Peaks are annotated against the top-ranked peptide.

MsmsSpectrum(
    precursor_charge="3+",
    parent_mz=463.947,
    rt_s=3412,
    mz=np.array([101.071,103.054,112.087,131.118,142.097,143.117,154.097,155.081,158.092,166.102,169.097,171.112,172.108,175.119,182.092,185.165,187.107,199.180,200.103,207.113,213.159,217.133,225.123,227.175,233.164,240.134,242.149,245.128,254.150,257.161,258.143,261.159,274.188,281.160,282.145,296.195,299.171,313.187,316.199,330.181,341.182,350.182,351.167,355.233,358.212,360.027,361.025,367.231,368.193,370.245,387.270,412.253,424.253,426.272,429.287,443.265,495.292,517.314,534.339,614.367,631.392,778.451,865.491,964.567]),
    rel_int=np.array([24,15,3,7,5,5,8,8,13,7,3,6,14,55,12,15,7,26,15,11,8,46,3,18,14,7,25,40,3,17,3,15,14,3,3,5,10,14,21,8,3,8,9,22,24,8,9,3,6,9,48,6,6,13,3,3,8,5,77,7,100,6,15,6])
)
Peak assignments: 175.119 -> y1 +R | 274.188 -> y2 +V | 387.270 -> y3 +L | 534.339 -> y4 +F | 631.392 -> y5 +P | 316.199 -> y5(2+) | 778.451 -> y6 +F | 865.491 -> y7 +S | 964.567 -> y8 +V | 227.175 -> b2 +IL | 355.233 -> b3 +Q | 426.272 -> b4 +A | 158.092 -> y1-17 | 257.161 -> y2-17 | 370.245 -> y3-17 | 517.314 -> y4-17 | 614.367 -> y5-17 | 199.180 -> a2 | 143.117 -> internal AV-28 | 169.097 -> internal VS-18 | 171.112 -> internal AV | 172.108 -> internal QA-28 | 185.165 -> internal LV-28 | 187.107 -> internal VS | 200.103 -> internal QA | 213.159 -> internal LV | 217.133 -> internal FP-28 | 233.164 -> internal FL-28 | 240.134 -> internal AVS-18 | 242.149 -> internal LQ | 245.128 -> internal FP | 258.143 -> internal AVS | 261.159 -> internal FL | 299.171 -> internal QAV | 313.187 -> internal LQA | 358.212 -> internal PFL | 412.253 -> internal LQAV | 101.071 -> imm. Q | 112.087 -> imm. R-17
Matches:
* ILQAVSFPFLVR: 99%
Chemical formula: C68H108N16O15 | Theoretical neutral mass: 1388.8180 Da | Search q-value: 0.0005 | Observed mass: 1388.819 Da

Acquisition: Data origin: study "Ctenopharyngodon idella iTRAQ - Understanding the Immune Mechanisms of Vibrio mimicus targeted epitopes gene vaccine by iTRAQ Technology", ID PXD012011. The sample originates from Ctenopharyngodon idella. The peptides result from digestion with trypsin. The instrument in this experiment was Q Exactive.